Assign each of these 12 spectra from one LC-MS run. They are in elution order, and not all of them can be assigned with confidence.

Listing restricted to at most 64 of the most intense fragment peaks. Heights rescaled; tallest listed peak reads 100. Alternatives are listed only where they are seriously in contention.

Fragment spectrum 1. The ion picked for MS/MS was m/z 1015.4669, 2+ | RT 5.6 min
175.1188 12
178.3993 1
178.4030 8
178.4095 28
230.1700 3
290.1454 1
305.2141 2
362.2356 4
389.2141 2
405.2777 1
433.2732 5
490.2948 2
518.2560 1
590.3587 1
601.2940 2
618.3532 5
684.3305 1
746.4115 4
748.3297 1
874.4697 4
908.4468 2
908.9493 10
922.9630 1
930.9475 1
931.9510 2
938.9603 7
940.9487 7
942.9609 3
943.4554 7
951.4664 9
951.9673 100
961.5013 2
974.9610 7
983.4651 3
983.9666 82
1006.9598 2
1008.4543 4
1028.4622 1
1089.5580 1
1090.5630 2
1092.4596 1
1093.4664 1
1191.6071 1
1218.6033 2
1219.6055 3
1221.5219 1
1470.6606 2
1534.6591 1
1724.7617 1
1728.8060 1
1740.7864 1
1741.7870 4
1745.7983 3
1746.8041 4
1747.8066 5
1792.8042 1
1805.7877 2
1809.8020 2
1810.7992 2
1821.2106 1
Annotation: 175.1188 -> y1, 290.1454 -> y2, 389.2141 -> y3, 518.2560 -> y4, 362.2356 -> b1, 433.2732 -> b2, 490.2948 -> b3, 618.3532 -> b4, 746.4115 -> b5, 874.4697 -> b6, 961.5013 -> b7, 1089.5580 -> b8, 1218.6033 -> b9, 1740.7864 -> b13, 601.2940 -> y5-CH4SO, 748.3297 -> y6-CH4SO, 1092.4596 -> y9-CH4SO, 405.2777 -> a2, 590.3587 -> a4, 983.4651 -> p-CH4SO++, 1006.9598 -> p-NH3++, 305.2141 -> whole tag, 1093.4664 -> y9-CH4SO iso1, 1219.6055 -> b9 iso1
Assignment: [TMTpro]-GAGQQQSQEM[Oxidation]M[Oxidation]EVDR
Posterior probability: 90%
Runners-up: n/a
Chemical formula: C73[13C]7H133N23[15N]2O32S2
Precursor mass error: +1.3 ppm
Cleavages seen: 13 of 14
Source protein: Protein phosphatase 1 regulatory subunit 7 (PPP1R7, Q15435)
Position in protein: 6-20
Residues the ladder does not order: none

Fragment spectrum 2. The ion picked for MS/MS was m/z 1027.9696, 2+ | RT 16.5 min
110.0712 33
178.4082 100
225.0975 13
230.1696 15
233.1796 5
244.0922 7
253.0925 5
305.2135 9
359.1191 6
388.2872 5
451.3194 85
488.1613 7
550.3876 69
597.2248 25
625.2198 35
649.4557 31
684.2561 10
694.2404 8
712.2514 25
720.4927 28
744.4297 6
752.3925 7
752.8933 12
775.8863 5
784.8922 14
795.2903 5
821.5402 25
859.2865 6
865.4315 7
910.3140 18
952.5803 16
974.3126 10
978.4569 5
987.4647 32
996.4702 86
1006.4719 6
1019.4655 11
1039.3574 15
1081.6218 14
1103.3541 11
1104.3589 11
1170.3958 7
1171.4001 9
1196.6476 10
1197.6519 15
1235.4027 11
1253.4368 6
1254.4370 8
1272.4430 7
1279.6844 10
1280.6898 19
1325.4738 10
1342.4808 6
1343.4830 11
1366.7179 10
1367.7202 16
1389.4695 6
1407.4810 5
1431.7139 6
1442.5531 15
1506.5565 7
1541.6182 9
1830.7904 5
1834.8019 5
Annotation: 451.3194 -> y1, 550.3876 -> y2, 649.4557 -> y3, 720.4927 -> y4, 821.5402 -> y5, 952.5803 -> y6, 1081.6218 -> y7, 1196.6476 -> y8, 488.1613 -> b4, 625.2198 -> b5, 712.2514 -> b6, 859.2865 -> b7, 974.3126 -> b8, 1103.3541 -> b9, 1279.6844 -> y9-CH4SO, 1366.7179 -> y10-CH4SO, 694.2404 -> b6-H2O, 795.2903 -> b7-CH4SO, 910.3140 -> b8-CH4SO, 1039.3574 -> b9-CH4SO, 1170.3958 -> b10-CH4SO, 1342.4808 -> b12-CH4SO, 597.2248 -> a5, 684.2561 -> a6, 225.0975 -> int. HS, 244.0922 -> int. DQ, 253.0925 -> int. DH, 359.1191 -> int. DQD, 110.0712 -> H immonium, 305.2135 -> whole tag, 1104.3589 -> b9 iso1, 1171.4001 -> b10-CH4SO iso1, 1197.6519 -> y8 iso1, 1367.7202 -> y10-CH4SO iso1
Assignment: [Acetyl]-SDQDHSM[Oxidation]DEMTAVVK[TMTpro]
Posterior probability: 99%
Runners-up: n/a
Chemical formula: C77[13C]7H136N20[15N]2O33S2
Precursor mass error: -0.5 ppm
Cleavages seen: 11 of 14
Source protein: Transcription factor Sp1 (SP1, P08047)
Position in protein: 2-16
Residues the ladder does not order: S1-D4

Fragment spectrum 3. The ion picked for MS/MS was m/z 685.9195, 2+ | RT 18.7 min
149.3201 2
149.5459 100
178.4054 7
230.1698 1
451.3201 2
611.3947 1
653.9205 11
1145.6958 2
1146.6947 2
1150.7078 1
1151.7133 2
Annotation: 451.3201 -> y1, 653.9205 -> p-CH4SO++
Assignment: [TMTpro]-GLGM[Oxidation]QLK[TMTpro]
Posterior probability: 60%
Runners-up: n/a

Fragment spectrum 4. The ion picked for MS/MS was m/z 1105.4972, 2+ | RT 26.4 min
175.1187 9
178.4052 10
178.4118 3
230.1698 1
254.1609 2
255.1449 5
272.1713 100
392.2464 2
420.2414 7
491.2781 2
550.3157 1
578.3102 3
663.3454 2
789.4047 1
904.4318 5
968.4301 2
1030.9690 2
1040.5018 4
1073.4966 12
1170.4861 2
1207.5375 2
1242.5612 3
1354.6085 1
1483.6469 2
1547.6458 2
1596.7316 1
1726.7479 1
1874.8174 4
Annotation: 175.1187 -> y1, 272.1713 -> y2, 663.3454 -> y5, 1040.5018 -> y8, 1242.5612 -> y10, 420.2414 -> b1, 491.2781 -> b2, 578.3102 -> b3, 968.4301 -> b6, 1170.4861 -> b8, 1547.6458 -> b11, 254.1609 -> y2-H2O, 255.1449 -> y2-NH3, 1726.7479 -> y15-CH4SO, 789.4047 -> b5-CH4SO, 904.4318 -> b6-CH4SO, 1207.5375 -> b9-CH4SO, 1354.6085 -> b10-CH4SO, 1483.6469 -> b11-CH4SO, 1596.7316 -> b12-CH4SO, 1874.8174 -> b14-CH4SO, 392.2464 -> a1, 550.3157 -> a3, 1073.4966 -> p-CH4SO++
Assignment: [TMTpro]-DASM[Oxidation]QDSDTFEIYDPR
Posterior probability: 99%
Runners-up: n/a
Chemical formula: C87[13C]7H141N21[15N]2O36S
Precursor mass error: -0.3 ppm
Cleavages seen: 8 of 15
Source protein: Spliceosome-associated protein CWC27 homolog (CWC27, Q6UX04)
Position in protein: 435-450
Residues the ladder does not order: M4-D6, S7-D8, T9-E11, I12-D14

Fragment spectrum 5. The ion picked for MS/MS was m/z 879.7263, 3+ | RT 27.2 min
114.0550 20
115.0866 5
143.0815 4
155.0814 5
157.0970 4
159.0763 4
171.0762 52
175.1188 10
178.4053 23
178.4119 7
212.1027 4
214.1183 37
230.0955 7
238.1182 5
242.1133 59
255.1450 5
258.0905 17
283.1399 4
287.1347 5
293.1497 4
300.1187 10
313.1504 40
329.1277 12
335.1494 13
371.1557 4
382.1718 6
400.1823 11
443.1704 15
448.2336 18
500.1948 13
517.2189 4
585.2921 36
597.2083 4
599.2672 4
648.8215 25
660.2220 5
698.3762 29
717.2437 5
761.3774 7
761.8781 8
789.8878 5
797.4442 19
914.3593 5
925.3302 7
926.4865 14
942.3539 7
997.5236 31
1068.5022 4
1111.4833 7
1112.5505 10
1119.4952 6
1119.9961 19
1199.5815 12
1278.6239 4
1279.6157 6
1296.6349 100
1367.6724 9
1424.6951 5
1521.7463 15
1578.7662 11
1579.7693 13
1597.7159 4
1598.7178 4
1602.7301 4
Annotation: 175.1188 -> y1, 335.1494 -> y2, 448.2336 -> y3, 585.2921 -> y4, 293.1497 -> y4++, 698.3762 -> y5, 797.4442 -> y6, 926.4865 -> y7, 997.5236 -> y8, 1112.5505 -> y9, 1199.5815 -> y10, 1296.6349 -> y11, 648.8215 -> y11++, 1367.6724 -> y12, 1424.6951 -> y13, 1521.7463 -> y14, 761.3774 -> y14++, 1578.7662 -> y15, 789.8878 -> y15++, 1119.4952 -> y21++, 114.0550 -> b1, 171.0762 -> b2, 242.1133 -> b3, 313.1504 -> b4, 400.1823 -> b5, 1278.6239 -> y11-H2O, 1279.6157 -> y11-NH3, 382.1718 -> b5-H2O, 143.0815 -> a2, 214.1183 -> a3, 155.0814 -> int. GP, 159.0763 -> int. AS, 212.1027 -> int. GPG, 230.0955 -> int. PC[Carbamidomethyl]-CO, 258.0905 -> int. PC[Carbamidomethyl], 283.1399 -> int. GPGA, 287.1347 -> int. GAAS, 300.1187 -> int. PSD, 329.1277 -> int. PC[Carbamidomethyl]A, 371.1557 -> int. APSD, 443.1704 -> int. PC[Carbamidomethyl]AN, 500.1948 -> int. PC[Carbamidomethyl]ANG, 599.2672 -> int. PSDAEV, 660.2220 -> int. PC[Carbamidomethyl]ANGC[Carbamidomethyl], 761.8781 -> y14++ iso1, 1579.7693 -> y15 iso1
Assignment: [Acetyl]-AGAASPC[Carbamidomethyl]ANGC[Carbamidomethyl]GPGAPSDAEVLHLC[Carbamidomethyl]R
Posterior probability: 99%
Runners-up: n/a
Chemical formula: C106H169N35O38S3
Precursor mass error: +1.5 ppm
Cleavages seen: 20 of 25
Source protein: 1-phosphatidylinositol 4,5-bisphosphate phosphodiesterase gamma-1 (PLCG1, P19174)
Position in protein: 2-27
Residues the ladder does not order: P6-C11

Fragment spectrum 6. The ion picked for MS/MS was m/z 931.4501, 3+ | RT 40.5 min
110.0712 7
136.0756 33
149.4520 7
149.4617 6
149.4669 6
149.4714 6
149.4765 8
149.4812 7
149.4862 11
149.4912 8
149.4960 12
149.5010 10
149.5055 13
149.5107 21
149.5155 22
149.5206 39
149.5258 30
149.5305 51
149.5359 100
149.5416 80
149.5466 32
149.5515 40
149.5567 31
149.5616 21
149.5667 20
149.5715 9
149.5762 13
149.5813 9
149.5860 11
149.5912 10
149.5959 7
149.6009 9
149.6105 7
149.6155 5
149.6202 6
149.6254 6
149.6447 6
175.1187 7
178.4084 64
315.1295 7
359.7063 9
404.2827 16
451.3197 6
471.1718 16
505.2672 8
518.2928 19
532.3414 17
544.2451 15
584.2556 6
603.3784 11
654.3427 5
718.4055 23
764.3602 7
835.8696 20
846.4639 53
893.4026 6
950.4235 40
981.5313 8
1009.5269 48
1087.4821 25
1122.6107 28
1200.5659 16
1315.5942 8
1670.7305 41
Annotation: 175.1187 -> y1, 518.2928 -> y4, 764.3602 -> y6, 893.4026 -> y7, 950.4235 -> y8, 1087.4821 -> y9, 544.2451 -> y9++, 1200.5659 -> y10, 1315.5942 -> y11, 1670.7305 -> y14, 835.8696 -> y14++, 404.2827 -> b1, 532.3414 -> b2, 603.3784 -> b3, 718.4055 -> b4, 846.4639 -> b5, 1009.5269 -> b6, 1122.6107 -> b7, 981.5313 -> a6, 315.1295 -> int. QAD, 471.1718 -> int. PEED, 584.2556 -> int. PEEDI, 110.0712 -> H immonium, 136.0756 -> Y immonium
Assignment: [TMTpro]-VQADQYIPEEDIHGEMDTIER
Posterior probability: 99%
Runners-up: n/a
Chemical formula: C113[13C]7H187N29[15N]2O43S
Precursor mass error: -0.4 ppm
Cleavages seen: 15 of 20
Source protein: MICAL-like protein 1 (MICALL1, Q8N3F8)
Position in protein: 673-693
Residues the ladder does not order: P8-E10, M16-D17, T18-E20

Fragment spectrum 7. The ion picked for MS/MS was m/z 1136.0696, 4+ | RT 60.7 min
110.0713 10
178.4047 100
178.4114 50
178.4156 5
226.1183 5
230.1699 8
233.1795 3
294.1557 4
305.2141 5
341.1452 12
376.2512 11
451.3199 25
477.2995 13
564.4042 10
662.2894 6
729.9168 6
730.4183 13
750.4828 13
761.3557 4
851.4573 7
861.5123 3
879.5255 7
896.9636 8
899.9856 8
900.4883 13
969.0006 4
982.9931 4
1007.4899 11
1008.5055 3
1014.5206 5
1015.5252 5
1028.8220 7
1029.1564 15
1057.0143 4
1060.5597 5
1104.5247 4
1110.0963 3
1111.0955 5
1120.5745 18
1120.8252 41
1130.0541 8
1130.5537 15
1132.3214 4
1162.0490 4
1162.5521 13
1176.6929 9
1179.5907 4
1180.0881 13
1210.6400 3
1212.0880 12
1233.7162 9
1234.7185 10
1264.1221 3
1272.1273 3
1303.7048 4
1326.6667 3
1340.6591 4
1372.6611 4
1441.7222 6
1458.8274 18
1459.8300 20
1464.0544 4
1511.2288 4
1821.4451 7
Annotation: 451.3199 -> y1, 564.4042 -> y2, 750.4828 -> y3, 879.5255 -> y4, 1176.6929 -> y7, 1233.7162 -> y8, 1458.8274 -> y10, 729.9168 -> y10++, 899.9856 -> y13++, 1060.5597 -> y16++, 1110.0963 -> y17++, 376.2512 -> b1, 477.2995 -> b2, 851.4573 -> b5, 1014.5206 -> b6, 1210.6400 -> b8, 896.9636 -> b13++, 1162.0490 -> b18++, 861.5123 -> y4-H2O, 341.1452 -> int. PQD, 662.2894 -> int. PSHPQD, 110.0713 -> H immonium, 305.2141 -> whole tag, 900.4883 -> y13++ iso1, 1015.5252 -> b6 iso1, 1234.7185 -> y8 iso1, 1459.8300 -> y10 iso1
Assignment: [TMTpro]-ATPYNYPVPVRDDGNM[Oxidation]PDVPSHPQDPQGPSLEWLK[TMTpro]
Posterior probability: 99%
Runners-up: n/a
Chemical formula: C191[13C]14H308N48[15N]4O62S
Precursor mass error: -2.8 ppm
Cleavages seen: 16 of 34
Source protein: NADH dehydrogenase [ubiquinone] 1 alpha subcomplex subunit 3 (NDUFA3, O95167)
Position in protein: 48-82
Residues the ladder does not order: P3-N5, P7-V8, P9-D13, G14-D18, P20-H22, P23-D25, P26-Q27, P29-L31

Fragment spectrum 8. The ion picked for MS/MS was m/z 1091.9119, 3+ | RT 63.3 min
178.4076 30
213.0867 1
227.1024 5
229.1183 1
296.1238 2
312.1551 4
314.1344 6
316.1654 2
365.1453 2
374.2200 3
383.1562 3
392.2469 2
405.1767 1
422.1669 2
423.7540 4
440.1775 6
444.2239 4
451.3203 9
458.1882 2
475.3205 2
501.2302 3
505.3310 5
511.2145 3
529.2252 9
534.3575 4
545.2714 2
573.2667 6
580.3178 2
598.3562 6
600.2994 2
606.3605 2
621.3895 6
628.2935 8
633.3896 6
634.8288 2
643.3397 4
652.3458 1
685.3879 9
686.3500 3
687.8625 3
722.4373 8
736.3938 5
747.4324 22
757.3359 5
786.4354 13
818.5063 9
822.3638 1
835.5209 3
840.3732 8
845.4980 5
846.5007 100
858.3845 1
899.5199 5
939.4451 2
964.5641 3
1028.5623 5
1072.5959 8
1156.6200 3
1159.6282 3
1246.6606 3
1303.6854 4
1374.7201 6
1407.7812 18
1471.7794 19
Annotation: 451.3203 -> y1, 598.3562 -> y2, 685.3879 -> y3, 786.4354 -> y4, 899.5199 -> y5, 1028.5623 -> y6, 1156.6200 -> y7, 652.3458 -> y8++, 687.8625 -> y9++, 1471.7794 -> y10, 736.3938 -> y10++, 392.2469 -> b1, 505.3310 -> b2, 633.3896 -> b3, 747.4324 -> b4, 846.5007 -> b5, 1072.5959 -> b7, 1159.6282 -> b8, 1246.6606 -> b9, 1303.6854 -> b10, 1374.7201 -> b11, 534.3575 -> y2-CH4SO, 621.3895 -> y3-CH4SO, 722.4373 -> y4-CH4SO, 835.5209 -> y5-CH4SO, 964.5641 -> y6-CH4SO, 643.3397 -> y8-H2O++, 1407.7812 -> y10-CH4SO, 818.5063 -> a5, 227.1024 -> int. PE, 229.1183 -> int. VE, 296.1238 -> int. PES-H2O, 314.1344 -> int. PES, 316.1654 -> int. PAF, 405.1767 -> int. FQE, 444.2239 -> int. PAFQ, 458.1882 -> int. PESSG, 529.2252 -> int. PESSGA, 573.2667 -> int. PAFQE, 686.3500 -> int. PAFQEI
Assignment: [TMTpro]-SIQNVPESSGAVETVPAFQEITSM[Oxidation]K[TMTpro]
Posterior probability: 99%
Runners-up: n/a
Chemical formula: C130[13C]14H235N31[15N]4O48S
Precursor mass error: +1.3 ppm
Cleavages seen: 20 of 24
Source protein: Nesprin-2 (SYNE2, Q8WXH0)
Position in protein: 3537-3561
Residues the ladder does not order: P6-E7, V12-V15

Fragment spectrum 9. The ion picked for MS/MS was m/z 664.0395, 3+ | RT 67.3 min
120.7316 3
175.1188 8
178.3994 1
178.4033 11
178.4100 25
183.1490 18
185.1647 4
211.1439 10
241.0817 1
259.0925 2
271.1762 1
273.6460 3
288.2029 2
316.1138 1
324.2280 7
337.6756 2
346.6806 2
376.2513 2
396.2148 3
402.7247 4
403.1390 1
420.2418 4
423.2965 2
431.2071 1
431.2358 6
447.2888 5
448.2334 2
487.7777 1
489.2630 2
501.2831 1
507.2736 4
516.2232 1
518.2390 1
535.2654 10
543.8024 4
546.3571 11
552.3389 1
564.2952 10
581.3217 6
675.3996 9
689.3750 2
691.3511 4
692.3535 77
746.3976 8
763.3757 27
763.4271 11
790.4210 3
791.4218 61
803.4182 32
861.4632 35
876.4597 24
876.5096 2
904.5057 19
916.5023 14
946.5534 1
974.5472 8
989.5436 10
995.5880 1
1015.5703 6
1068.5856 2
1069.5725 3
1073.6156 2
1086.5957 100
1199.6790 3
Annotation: 175.1188 -> y1, 288.2029 -> y2, 448.2334 -> y3, 535.2654 -> y4, 763.3757 -> y6, 876.4597 -> y7, 989.5436 -> y8, 1086.5957 -> y9, 543.8024 -> y9++, 1199.6790 -> y10, 420.2418 -> b1, 507.2736 -> b2, 564.2952 -> b3, 692.3535 -> b4, 791.4218 -> b5, 904.5057 -> b6, 271.1762 -> y2-NH3, 431.2071 -> y3-NH3, 518.2390 -> y4-NH3, 1068.5856 -> y9-H2O, 1069.5725 -> y9-NH3, 489.2630 -> b2-H2O, 763.4271 -> a5, 876.5096 -> a6, 183.1490 -> int. IP-CO, 211.1439 -> int. IP, 324.2280 -> int. IPL, 423.2965 -> int. VIPL, 552.3389 -> int. PLIVE
Assignment: [TMTpro]-DSGQVIPLIVESC[Carbamidomethyl]IR
Posterior probability: 99%
Runners-up: n/a
Chemical formula: C80[13C]7H149N21[15N]2O27S
Precursor mass error: +3.9 ppm
Cleavages seen: 13 of 14
Source protein: SLIT-ROBO Rho GTPase-activating protein 1 (SRGAP1, Q7Z6B7)
Position in protein: 514-528
Residues the ladder does not order: V10-E11

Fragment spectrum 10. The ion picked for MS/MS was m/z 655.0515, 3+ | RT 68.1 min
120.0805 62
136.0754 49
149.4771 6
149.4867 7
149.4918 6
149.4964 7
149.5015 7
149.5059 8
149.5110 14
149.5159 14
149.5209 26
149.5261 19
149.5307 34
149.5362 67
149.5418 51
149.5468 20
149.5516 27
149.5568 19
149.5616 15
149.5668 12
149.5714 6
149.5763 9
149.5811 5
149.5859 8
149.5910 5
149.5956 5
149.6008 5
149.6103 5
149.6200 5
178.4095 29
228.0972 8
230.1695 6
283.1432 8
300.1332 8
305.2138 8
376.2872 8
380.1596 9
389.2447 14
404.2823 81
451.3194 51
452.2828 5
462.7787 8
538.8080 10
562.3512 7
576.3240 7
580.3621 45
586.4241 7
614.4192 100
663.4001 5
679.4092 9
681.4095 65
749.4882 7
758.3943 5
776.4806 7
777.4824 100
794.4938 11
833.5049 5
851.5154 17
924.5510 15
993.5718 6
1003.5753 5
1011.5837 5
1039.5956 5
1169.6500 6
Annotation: 451.3194 -> y1, 580.3621 -> y2, 681.4095 -> y3, 794.4938 -> y4, 851.5154 -> y5, 1039.5956 -> y7, 404.2823 -> b1, 614.4192 -> b3, 777.4824 -> b4, 924.5510 -> b5, 1011.5837 -> b6, 1169.6500 -> b8, 562.3512 -> y2-H2O, 663.4001 -> y3-H2O, 776.4806 -> y4-H2O, 833.5049 -> y5-H2O, 993.5718 -> b6-H2O, 376.2872 -> a1, 586.4241 -> a3, 749.4882 -> a4, 120.0805 -> F immonium, 136.0754 -> Y immonium, 305.2138 -> whole tag
Assignment: [TMTpro]-VPIYFSTGLTEK[TMTpro]
Posterior probability: 99%
Runners-up: n/a
Chemical formula: C80[13C]14H149N15[15N]4O25
Precursor mass error: +0.2 ppm
Cleavages seen: 10 of 11
Source protein: Integrator complex subunit 11 (INTS11, Q5TA45)
Position in protein: 263-274
Residues the ladder does not order: P2-I3

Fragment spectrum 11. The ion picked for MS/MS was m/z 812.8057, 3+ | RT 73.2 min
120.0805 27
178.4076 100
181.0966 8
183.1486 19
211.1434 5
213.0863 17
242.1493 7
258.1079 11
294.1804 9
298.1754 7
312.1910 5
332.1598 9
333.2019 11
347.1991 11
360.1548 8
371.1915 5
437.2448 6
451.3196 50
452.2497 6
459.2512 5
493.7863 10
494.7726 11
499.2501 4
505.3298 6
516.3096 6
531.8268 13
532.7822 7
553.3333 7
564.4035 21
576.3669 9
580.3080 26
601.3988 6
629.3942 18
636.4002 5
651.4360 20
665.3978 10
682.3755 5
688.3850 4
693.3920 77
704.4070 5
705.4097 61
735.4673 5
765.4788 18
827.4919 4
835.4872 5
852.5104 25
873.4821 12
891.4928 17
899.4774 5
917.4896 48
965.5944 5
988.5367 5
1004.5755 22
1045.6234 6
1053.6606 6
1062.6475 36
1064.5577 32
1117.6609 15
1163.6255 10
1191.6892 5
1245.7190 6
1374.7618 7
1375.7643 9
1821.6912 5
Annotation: 451.3196 -> y1, 564.4035 -> y2, 651.4360 -> y3, 765.4788 -> y4, 852.5104 -> y5, 965.5944 -> y6, 1062.6475 -> y7, 531.8268 -> y7++, 1191.6892 -> y8, 452.2497 -> b1, 580.3080 -> b2, 693.3920 -> b3, 891.4928 -> b5, 1004.5755 -> b6, 1117.6609 -> b7, 1245.7190 -> b8, 1374.7618 -> b9, 835.4872 -> y5-NH3, 1045.6234 -> y7-NH3, 516.3096 -> b2-CH4SO, 629.3942 -> b3-CH4SO, 827.4919 -> b5-CH4SO, 873.4821 -> b5-H2O, 1053.6606 -> b7-CH4SO, 665.3978 -> a3, 183.1486 -> int. IP-CO, 211.1434 -> int. IP, 242.1493 -> int. QI, 258.1079 -> int. QE, 294.1804 -> int. IPT-H2O, 298.1754 -> int. PLS, 312.1910 -> int. IPT, 371.1915 -> int. LQE, 499.2501 -> int. PLSNS, 553.3333 -> int. PTLLQ, 682.3755 -> int. PTLLQE, 1375.7643 -> b9 iso1
Assignment: [TMTpro]-M[Oxidation]QIPTLLQEPLSNSLK[TMTpro]
Posterior probability: 99%
Runners-up: n/a
Chemical formula: C96[13C]14H188N22[15N]4O32S
Precursor mass error: -0.1 ppm
Cleavages seen: 14 of 15
Source protein: Transcriptional regulator Kaiso (ZBTB33, Q86T24)
Position in protein: 375-390
Residues the ladder does not order: P4-T5

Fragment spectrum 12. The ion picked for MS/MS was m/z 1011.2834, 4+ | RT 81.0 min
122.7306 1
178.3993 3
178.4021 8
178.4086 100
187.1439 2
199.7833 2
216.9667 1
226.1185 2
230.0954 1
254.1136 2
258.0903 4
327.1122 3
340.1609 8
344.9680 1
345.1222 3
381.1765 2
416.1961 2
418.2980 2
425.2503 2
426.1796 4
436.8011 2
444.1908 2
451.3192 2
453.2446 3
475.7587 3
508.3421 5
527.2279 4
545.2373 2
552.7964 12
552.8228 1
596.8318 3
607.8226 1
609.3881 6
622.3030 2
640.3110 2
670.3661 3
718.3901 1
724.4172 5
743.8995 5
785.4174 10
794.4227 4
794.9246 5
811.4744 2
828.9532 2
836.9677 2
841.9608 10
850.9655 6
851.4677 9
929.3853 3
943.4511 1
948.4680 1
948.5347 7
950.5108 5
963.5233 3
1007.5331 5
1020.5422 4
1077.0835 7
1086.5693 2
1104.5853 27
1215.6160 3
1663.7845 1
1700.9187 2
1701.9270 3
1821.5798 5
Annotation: 451.3192 -> y1, 508.3421 -> y2, 609.3881 -> y3, 724.4172 -> y4, 950.5108 -> y6, 475.7587 -> y6++, 1007.5331 -> y7, 1104.5853 -> y8, 552.7964 -> y8++, 418.2980 -> b1, 811.4744 -> b5, 948.5347 -> b6, 596.8318 -> b8++, 670.3661 -> b9++, 743.8995 -> b10++, 794.4227 -> b11++, 1700.9187 -> b12, 850.9655 -> b12++, 963.5233 -> b14++, 1020.5422 -> b15++, 1077.0835 -> b16++, 718.3901 -> b16+++, 1086.5693 -> y8-H2O, 1215.6160 -> y9-NH3, 607.8226 -> y9-H2O++, 785.4174 -> b11-H2O++, 841.9608 -> b12-H2O++, 226.1185 -> int. PQ, 230.0954 -> int. PC[Carbamidomethyl]-CO, 258.0903 -> int. PC[Carbamidomethyl], 327.1122 -> int. PC[Carbamidomethyl]S-H2O, 340.1609 -> int. PQN, 345.1222 -> int. PC[Carbamidomethyl]S, 381.1765 -> int. PGPE, 444.1908 -> int. PC[Carbamidomethyl]SV, 453.2446 -> int. IPQN, 545.2373 -> int. PC[Carbamidomethyl]SVT, 640.3110 -> int. PFFFT, 794.9246 -> b11++ iso1, 851.4677 -> b12++ iso1, 1701.9270 -> b12 iso1
Assignment: [TMTpro]-LGQHAHPFFFTIPQNLPC[Carbamidomethyl]SVTLQPGPEDTGK[TMTpro]
Posterior probability: 99%
Runners-up: n/a
Chemical formula: C172[13C]14H283N43[15N]4O51S
Precursor mass error: -0.6 ppm
Cleavages seen: 18 of 30
Source protein: Beta-arrestin-2 (ARRB2, P32121)
Position in protein: 109-139
Residues the ladder does not order: G2-A5, P7-F8, P13-Q14, P17-Q23, P26-E27

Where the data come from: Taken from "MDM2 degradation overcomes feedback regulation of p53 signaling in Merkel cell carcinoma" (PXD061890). The material is from Homo sapiens. Cleavage enzyme: trypsin. Measured on Orbitrap Fusion Lumos (HCD).